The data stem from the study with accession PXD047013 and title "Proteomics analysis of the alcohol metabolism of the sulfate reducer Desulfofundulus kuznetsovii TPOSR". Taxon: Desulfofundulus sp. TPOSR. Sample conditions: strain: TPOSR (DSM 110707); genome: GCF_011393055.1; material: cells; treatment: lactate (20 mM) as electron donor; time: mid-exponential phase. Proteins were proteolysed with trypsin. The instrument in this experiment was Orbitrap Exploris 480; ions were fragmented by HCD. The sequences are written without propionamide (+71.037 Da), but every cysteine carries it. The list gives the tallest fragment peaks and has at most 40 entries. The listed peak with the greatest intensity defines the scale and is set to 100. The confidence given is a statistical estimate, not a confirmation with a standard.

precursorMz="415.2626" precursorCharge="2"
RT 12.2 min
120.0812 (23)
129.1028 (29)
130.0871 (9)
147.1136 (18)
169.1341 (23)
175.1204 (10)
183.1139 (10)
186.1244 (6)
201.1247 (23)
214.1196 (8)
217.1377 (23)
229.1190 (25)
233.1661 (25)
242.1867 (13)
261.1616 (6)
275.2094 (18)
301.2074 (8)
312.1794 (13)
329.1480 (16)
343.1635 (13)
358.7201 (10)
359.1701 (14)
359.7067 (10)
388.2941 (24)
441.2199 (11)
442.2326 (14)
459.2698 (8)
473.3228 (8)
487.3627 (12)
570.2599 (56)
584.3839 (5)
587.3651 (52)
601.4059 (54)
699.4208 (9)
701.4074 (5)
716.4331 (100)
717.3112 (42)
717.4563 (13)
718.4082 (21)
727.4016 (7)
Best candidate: LDNVLKK [99%]
Calculated monoisotopic mass: 828.5069 Da; Precursor mass error: +4.5 ppm; Matched intensity: 51%; Bond coverage: 6 of 6; Precursor neutral mass: 828.511 Da; Order not fixed by the main ion series: none
Ions assigned: {"y6": 716.4331, "y5": 601.4059, "y1-H2O": 129.1028, "b2": 229.1190, "y3": 388.2941, "a2": 201.1247, "y2": 275.2094, "y1": 147.1136, "int. DNV": 329.1480, "b4": 442.2326, "int. LK": 242.1867, "b3": 343.1635, "y4": 487.3627, "y6++": 358.7201, "y1-NH3": 130.0871, "int. NV": 214.1196, "y5++": 301.2074, "int. NV-CO": 186.1244, "y5-NH3": 584.3839}